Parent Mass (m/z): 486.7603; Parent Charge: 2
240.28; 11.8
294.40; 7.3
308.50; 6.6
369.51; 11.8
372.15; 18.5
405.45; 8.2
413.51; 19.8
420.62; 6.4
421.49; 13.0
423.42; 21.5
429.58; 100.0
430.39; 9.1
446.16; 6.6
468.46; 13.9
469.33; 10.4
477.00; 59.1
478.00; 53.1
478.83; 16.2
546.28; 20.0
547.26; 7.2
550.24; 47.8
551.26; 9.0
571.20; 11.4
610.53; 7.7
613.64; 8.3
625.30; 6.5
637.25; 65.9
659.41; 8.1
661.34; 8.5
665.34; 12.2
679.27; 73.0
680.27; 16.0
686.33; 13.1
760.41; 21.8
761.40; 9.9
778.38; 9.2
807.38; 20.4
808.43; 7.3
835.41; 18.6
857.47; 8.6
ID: HGLLEEKF
Confidence: secure, 99%
Competing matches: none close
PTMs: none | Elemental formula: C45H69N11O13 | Error: -1.6 ppm | Intensity explained: 30% | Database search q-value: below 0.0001 | Taxon: Bemisia tabaci
Labelled peaks:
b5 550.24
b5 13C 551.26
b6-H2O 661.34
y5 665.34
b6 679.27
b6 13C 680.27
y6-H2O 760.41
y6 778.38
b7 807.38
b7 13C 808.43
y7 835.41

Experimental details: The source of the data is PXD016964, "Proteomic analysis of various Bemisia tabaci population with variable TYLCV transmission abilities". This sample is of Bemisia tabaci origin. Conditions of this sample: material: whole adult insects; medium: cotton seedlings. The proteins underwent trypsin digestion. Acquired on LTQ Orbitrap Velos. Fragments were measured at unit resolution, so match them within 0.5 m/z.